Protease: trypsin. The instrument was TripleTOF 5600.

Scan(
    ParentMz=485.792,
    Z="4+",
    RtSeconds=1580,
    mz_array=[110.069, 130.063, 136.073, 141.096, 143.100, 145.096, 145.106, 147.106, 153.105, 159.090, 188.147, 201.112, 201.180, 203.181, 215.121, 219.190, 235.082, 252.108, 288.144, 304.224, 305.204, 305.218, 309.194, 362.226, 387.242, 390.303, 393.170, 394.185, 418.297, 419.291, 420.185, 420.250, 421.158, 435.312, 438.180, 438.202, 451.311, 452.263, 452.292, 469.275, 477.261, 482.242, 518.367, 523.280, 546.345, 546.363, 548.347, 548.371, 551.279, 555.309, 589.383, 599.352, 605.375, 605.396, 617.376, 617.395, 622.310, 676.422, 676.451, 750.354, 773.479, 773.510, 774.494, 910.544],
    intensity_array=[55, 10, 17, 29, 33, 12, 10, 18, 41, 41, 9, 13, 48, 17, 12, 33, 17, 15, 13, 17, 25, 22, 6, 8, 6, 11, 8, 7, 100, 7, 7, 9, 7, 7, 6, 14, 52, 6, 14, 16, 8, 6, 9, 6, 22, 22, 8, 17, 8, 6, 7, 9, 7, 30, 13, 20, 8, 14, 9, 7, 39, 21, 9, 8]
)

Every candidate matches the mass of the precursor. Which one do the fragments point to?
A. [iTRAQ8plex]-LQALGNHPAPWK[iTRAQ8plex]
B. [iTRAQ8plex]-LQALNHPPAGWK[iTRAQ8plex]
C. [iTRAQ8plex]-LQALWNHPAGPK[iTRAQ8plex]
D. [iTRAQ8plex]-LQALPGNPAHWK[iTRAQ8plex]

Selected: C, [iTRAQ8plex]-LQALWNHPAGPK[iTRAQ8plex].

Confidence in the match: high
Peaks accounted for:
451.31 → y1
548.37 → y2
605.40 → y3
676.42 → y4
773.48 → y5
387.24 → y5^2+
910.54 → y6
418.30 → b1
546.36 → b2
617.40 → b3
390.30 → a1
518.37 → a2
110.07 → immonium H
159.09 → immonium W